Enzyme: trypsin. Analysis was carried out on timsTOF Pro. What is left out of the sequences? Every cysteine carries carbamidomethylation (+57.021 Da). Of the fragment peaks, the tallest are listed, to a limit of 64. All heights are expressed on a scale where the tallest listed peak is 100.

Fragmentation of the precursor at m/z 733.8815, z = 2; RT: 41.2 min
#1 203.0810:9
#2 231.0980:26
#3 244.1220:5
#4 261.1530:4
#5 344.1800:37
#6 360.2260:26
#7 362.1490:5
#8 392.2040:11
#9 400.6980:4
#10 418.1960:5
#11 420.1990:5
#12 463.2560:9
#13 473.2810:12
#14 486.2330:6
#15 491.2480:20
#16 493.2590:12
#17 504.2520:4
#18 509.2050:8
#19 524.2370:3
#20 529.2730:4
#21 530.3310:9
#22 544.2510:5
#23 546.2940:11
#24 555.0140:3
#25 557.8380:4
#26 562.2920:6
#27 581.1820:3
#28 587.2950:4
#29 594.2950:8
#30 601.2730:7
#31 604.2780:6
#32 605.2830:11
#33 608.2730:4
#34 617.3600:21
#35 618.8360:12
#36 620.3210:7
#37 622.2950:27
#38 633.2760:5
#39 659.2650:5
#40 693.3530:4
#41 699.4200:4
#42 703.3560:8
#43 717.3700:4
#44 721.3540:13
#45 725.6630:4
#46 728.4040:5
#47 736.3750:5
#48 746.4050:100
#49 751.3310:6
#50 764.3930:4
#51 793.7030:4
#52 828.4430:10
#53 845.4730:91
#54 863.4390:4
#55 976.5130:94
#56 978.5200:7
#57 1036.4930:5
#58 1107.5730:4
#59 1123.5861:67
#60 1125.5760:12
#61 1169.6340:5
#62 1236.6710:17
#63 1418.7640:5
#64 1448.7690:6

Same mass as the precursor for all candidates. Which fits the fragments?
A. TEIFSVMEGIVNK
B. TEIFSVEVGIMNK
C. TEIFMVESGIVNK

C; TEIFMVESGIVNK.

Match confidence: 99%
Matched peaks: 746.4050 [y_7] | 976.5130 [y_9] | 845.4730 [y_8] | 1123.5861 [y_10] | 344.1800 [b_3] | 622.2950 [b_5] | 360.2260 [y_3] | 231.0980 [b_2] | 617.3600 [y_6] | 491.2480 [b_4] | 1236.6710 [y_11] | 721.3540 [b_6] | 618.8360 [y_11²⁺] | 828.4430 [y_8-NH3] | 530.3310 [y_5] | 463.2560 [a_4] | 594.2950 [a_5] | 703.3560 [b_6-H2O] | 604.2780 [b_5-H2O] | 562.2920 [y_10²⁺] | 728.4040 [y_7-H2O] | 261.1530 [y_2]